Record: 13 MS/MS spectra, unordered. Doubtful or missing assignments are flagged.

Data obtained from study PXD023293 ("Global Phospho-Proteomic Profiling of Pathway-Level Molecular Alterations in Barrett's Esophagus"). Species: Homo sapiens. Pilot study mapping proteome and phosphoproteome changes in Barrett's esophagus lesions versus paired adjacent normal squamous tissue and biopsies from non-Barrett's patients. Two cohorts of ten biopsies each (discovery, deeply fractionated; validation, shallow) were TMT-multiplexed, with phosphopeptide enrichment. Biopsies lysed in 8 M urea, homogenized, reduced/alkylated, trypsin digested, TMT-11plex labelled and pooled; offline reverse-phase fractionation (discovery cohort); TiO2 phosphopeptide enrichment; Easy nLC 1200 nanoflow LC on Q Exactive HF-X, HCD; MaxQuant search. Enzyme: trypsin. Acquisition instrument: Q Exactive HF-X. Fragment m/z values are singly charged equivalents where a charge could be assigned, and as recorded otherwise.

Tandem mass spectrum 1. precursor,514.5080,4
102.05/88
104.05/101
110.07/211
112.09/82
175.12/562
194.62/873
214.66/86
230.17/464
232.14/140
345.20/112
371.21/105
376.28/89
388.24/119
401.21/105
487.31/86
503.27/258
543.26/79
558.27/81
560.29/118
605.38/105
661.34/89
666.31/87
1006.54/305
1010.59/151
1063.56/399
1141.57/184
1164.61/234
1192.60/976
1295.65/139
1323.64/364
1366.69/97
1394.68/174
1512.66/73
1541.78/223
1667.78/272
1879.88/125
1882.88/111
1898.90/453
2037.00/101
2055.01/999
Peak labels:
175.12,y1+ +R
388.24,y3+ +GR
194.62,y3++
503.27,y4+ +N[Deamidated]
560.29,y5+ +G
661.34,y6+ +T
345.20,b1+ +[TMT6plex]-D
1006.54,b5+
1063.56,b6+ +G
1192.60,b7+ +E
1323.64,b8+ +M
1394.68,b9+ +A
1667.78,b12+ +TGN[Deamidated]
371.21,y3-NH3+
543.26,y5-NH3+
1164.61,a7+
1295.65,a8+
1366.69,a9+
2055.01,precursor+
102.05,E immonium
104.05,M immonium
112.09,R-NH3 immonium
230.17,cleaved tag
Best match: [TMT6plex]-DSC[Carbamidomethyl]GK[TMT6plex]GEMATGN[Deamidated]GRR, very high
Error: -0.5 ppm
Protein match: Prefoldin subunit 3 (VBP1, P61758)
Organism: Homo sapiens

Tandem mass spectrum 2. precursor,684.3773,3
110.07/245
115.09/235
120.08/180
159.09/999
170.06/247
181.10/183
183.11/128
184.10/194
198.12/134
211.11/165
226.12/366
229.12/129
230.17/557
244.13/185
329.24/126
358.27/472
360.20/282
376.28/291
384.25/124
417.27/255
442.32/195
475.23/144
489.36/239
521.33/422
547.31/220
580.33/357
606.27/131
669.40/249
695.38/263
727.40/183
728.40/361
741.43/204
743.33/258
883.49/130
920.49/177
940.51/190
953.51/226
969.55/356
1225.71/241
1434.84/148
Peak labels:
360.20,y3+ +NAR
475.23,y4+ +N[Deamidated]
606.27,y5+ +M
743.33,y6+ +H
329.24,b1+ +[TMT6plex]-V
442.32,b2+ +L
741.43,b5+ +PSD
969.55,b7+ +LD
110.07,H immonium
230.17,cleaved tag
Best match: [TMT6plex]-VLPSDLDLLLHMN[Deamidated]NAR, very high
Error: +0.8 ppm
Protein match: Protein THEM6 (THEM6, Q8WUY1)
Organism: Homo sapiens

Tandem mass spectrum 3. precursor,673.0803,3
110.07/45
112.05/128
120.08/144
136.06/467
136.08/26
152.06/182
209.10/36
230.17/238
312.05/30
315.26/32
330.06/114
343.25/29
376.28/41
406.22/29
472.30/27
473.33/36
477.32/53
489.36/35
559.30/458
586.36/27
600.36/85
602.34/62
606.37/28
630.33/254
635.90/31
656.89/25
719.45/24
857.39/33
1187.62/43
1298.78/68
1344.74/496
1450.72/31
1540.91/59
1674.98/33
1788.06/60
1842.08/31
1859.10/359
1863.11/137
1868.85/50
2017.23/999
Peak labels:
376.28,y1+ +K[TMT6plex]
477.32,y2+ +T
606.37,y3+ +E
719.45,y4+ +L
1674.98,y10+
343.25,b1+ +[TMT6plex]-L
472.30,b2+ +E
600.36,b3+ +Q
1298.78,b7+
1540.91,b9+ +LE
315.26,a1+
2017.23,precursor+
230.17,cleaved tag
Best match: [TMT6plex]-LEQQNK[TMT6plex]VLETK[TMT6plex], high
Error: +0.1 ppm
Peptide ends: one end was not made by the enzyme

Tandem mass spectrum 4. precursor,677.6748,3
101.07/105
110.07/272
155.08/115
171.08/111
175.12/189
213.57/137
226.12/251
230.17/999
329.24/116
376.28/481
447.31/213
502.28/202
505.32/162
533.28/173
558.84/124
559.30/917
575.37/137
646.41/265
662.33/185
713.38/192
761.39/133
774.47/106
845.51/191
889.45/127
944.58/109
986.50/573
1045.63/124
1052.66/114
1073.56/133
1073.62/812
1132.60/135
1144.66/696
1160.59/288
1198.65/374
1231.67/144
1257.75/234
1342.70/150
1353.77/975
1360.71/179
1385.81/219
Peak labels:
175.12,y1+ +R
533.28,y4+ +WTA
662.33,y5+ +E
761.39,y6+ +V
889.45,y7+ +Q
986.50,y8+ +P
502.28,b4+
559.30,b5+ +G
713.38,b7+ +PG
101.07,Q immonium
230.17,cleaved tag
Best match: [TMT6plex]-SAGGGPGSGTSPQVEWTAR, very high
Error: +0.3 ppm
Protein match: Myosin-14 (MYH14, Q7Z406)
Organism: Homo sapiens
Peptide ends: one end was not made by the enzyme

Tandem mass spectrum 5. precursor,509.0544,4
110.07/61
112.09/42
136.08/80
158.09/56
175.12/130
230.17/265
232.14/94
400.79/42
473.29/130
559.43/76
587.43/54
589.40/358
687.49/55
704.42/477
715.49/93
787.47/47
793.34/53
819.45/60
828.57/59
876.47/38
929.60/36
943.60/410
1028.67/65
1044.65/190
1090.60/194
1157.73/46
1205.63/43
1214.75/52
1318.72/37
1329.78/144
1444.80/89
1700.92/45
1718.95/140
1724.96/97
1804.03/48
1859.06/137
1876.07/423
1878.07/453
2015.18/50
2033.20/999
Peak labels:
175.12,y1+ +R
232.14,y2+ +G
589.40,y3+ +K[TMT6plex]
704.42,y4+ +D
819.45,y5+ +N[Deamidated]
876.47,y6+ +G
1090.60,y8+ +TL
1205.63,y9+ +D
1318.72,y10+ +L
587.43,b1+ +[TMT6plex]-K[TMT6plex]
715.49,b2+ +Q
828.57,b3+ +L
943.60,b4+ +D
1044.65,b5+ +T
1157.73,b6+ +L
1214.75,b7+ +G
1329.78,b8+ +N[Deamidated]
1444.80,b9+ +D
158.09,y1-NH3+
559.43,a1+
687.49,a2+
2033.20,precursor+
473.29,DK[TMT6plex] internal
112.09,R-NH3 immonium
230.17,cleaved tag
Best match: [TMT6plex]-K[TMT6plex]QLDTLGN[Deamidated]DK[TMT6plex]GR, very high
Error: -0.0 ppm
Protein match: Keratin, type II cytoskeletal 4 (KRT4, P19013)
Organism: Homo sapiens

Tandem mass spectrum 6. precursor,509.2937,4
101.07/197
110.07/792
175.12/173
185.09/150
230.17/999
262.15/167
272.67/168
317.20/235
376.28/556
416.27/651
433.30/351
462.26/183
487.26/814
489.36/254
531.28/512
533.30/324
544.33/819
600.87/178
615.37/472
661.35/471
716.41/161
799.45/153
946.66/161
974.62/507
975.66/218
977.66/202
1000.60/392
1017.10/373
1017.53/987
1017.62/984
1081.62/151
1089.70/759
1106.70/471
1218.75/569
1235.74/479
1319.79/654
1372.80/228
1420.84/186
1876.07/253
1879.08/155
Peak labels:
376.28,y1+ +K[TMT6plex]
977.66,y4+ +LMK[TMT6plex]
1106.70,y5+ +E
1235.74,y6+ +E
1372.80,y7+ +H
462.26,b2+ +[TMT6plex]-TM
533.30,b3+ +A
661.35,b4+ +Q
101.07,Q immonium
110.07,H immonium
230.17,cleaved tag
Best match: [TMT6plex]-TMAQHEELMK[TMT6plex]K[TMT6plex] as its M+1 isotope, very high
Protein match: Nucleoprotein TPR (TPR, P12270)
Organism: Homo sapiens

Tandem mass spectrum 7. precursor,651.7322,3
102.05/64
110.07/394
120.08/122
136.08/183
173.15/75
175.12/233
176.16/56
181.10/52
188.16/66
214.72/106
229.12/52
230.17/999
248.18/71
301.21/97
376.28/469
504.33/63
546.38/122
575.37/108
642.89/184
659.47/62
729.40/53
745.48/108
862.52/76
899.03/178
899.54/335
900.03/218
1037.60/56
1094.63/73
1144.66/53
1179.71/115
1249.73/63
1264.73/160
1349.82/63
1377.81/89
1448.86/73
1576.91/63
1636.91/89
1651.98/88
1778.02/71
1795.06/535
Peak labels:
376.28,y1+ +K[TMT6plex]
504.33,y2+ +Q
575.37,y3+ +A
745.48,y5+ +GL
1651.98,y11+
301.21,b1+ +[TMT6plex]-A
1037.60,b5+
1094.63,b6+ +G
1264.73,b8+ +LG
1377.81,b9+ +L
1448.86,b10+ +A
1576.91,b11+ +Q
1349.82,a9+
102.05,E immonium
136.08,Y immonium
230.17,cleaved tag
Best match: [TMT6plex]-AYSK[TMT6plex]EGLGLAQK[TMT6plex] as its M+1 isotope, very high
Protein match: CCR4-NOT transcription complex subunit 3 (CNOT3, O75175)
Organism: Homo sapiens

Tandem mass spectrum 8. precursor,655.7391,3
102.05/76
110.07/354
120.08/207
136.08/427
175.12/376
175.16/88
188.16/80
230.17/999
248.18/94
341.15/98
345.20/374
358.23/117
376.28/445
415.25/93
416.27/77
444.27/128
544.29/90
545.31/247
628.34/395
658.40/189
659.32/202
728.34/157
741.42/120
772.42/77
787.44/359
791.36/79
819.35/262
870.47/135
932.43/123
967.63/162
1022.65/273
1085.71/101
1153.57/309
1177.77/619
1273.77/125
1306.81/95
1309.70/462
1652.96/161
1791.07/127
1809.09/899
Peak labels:
376.28,y1+ +K[TMT6plex]
1085.71,b6+
1273.77,b8+ +MG
230.17,cleaved tag
Best match: [TMT6plex]-LK[TMT6plex]ITGNMGLAMK[TMT6plex] as its M+1 isotope, low

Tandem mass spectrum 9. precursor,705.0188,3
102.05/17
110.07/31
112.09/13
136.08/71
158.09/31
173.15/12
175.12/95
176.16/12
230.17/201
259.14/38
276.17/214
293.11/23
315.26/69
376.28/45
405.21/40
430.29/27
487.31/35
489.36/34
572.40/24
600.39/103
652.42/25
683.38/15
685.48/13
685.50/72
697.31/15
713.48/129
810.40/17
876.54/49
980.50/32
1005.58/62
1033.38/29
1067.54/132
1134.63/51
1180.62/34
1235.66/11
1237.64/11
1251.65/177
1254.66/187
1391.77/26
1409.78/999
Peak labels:
376.28,y1+ +K[TMT6plex]
489.36,y2+ +L
652.42,y3+ +Y
1033.38,b8+
102.05,E immonium
110.07,H immonium
136.08,Y immonium
230.17,cleaved tag
Best match: TEC[Carbamidomethyl]NHYNNIMALYLK[TMT6plex], moderate

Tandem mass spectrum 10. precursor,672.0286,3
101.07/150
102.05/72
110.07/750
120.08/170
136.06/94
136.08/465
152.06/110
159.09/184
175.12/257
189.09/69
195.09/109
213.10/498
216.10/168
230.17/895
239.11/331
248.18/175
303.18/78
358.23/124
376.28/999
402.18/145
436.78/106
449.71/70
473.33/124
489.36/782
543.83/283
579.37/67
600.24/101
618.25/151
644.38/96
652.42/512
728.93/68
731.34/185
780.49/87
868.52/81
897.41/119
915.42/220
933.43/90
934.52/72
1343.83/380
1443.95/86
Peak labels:
376.28,y1+ +K[TMT6plex]
489.36,y2+ +I
652.42,y3+ +Y
780.49,y4+ +Q
239.11,b2+ +TH
402.18,b3+ +Y
618.25,b5+ +SE
731.34,b6+ +L
933.43,b8+ +TT
600.24,b5-H2O+
915.42,b8-H2O+
189.09,TS internal
216.10,SQ internal
101.07,Q immonium
102.05,E immonium
110.07,H immonium
136.08,Y immonium
230.17,cleaved tag
Best match: THYSELTTLTSQYIK[TMT6plex], very high
Error: +0.9 ppm
Protein match: Plectin (PLEC, Q15149)
Organism: Homo sapiens

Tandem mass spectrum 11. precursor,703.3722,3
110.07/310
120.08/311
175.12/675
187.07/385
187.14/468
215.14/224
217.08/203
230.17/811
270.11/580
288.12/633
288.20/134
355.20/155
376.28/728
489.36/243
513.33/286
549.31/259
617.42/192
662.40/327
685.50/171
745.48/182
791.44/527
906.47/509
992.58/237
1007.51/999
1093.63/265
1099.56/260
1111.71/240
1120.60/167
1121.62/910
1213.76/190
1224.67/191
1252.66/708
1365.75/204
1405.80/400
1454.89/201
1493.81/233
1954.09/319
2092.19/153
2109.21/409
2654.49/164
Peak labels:
376.28,y1+ +K[TMT6plex]
513.33,y2+ +H
791.44,y4+ +MF
1099.56,b9+
110.07,H immonium
120.08,F immonium
230.17,cleaved tag
Best match: [TMT6plex]-LGQN[Deamidated]GLDNGFAMFHK[TMT6plex], very low; or [TMT6plex]-LGQNGLDN[Deamidated]GFAMFHK[TMT6plex], very low

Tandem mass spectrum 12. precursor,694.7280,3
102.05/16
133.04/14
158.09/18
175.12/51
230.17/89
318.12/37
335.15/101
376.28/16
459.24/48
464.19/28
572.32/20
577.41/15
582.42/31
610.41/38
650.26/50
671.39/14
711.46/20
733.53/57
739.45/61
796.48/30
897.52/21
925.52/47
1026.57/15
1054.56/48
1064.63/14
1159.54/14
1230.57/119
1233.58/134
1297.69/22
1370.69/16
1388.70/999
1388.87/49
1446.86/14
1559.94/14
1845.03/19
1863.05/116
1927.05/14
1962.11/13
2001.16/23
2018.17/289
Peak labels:
376.28,y1+ +K[TMT6plex]
733.53,y2+ +K[TMT6plex]
1064.63,y5+ +SED
459.24,b2+ +[TMT6plex]-ND
572.32,b3+ +I
671.39,b4+ +V
1446.86,y9-CH4SO+
1559.94,y10-CH4SO+
102.05,E immonium
230.17,cleaved tag
Best match: [TMT6plex]-NDIVSM[Oxidation]ISEDK[TMT6plex]K[TMT6plex], high
Error: -1.2 ppm
Protein match: Gastric triacylglycerol lipase (LIPF, P07098)
Organism: Homo sapiens
Peptide ends: one end was not made by the enzyme

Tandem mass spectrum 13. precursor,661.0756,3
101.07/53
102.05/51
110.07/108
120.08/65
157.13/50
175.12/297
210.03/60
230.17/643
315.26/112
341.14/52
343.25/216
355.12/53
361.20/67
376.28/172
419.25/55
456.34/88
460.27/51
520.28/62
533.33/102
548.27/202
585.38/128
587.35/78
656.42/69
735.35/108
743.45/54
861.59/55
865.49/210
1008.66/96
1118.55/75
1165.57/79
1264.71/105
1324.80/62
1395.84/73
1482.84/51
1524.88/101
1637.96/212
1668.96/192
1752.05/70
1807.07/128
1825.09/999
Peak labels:
376.28,y1+ +K[TMT6plex]
861.59,y3+ +QK[TMT6plex]
1008.66,y4+ +F
1324.80,y7+ +STQ
1395.84,y8+ +A
1524.88,y9+ +E
1637.96,y10+ +L
343.25,b1+ +[TMT6plex]-L
456.34,b2+ +L
585.38,b3+ +E
656.42,b4+ +A
743.45,b5+ +S
315.26,a1+
101.07,Q immonium
102.05,E immonium
120.08,F immonium
230.17,cleaved tag
Best match: [TMT6plex]-LLEASTQFQK[TMT6plex]K[TMT6plex] as its M+1 isotope, very high
Protein match: Solute carrier family 12 member 2 (SLC12A2, P55011)
Organism: Homo sapiens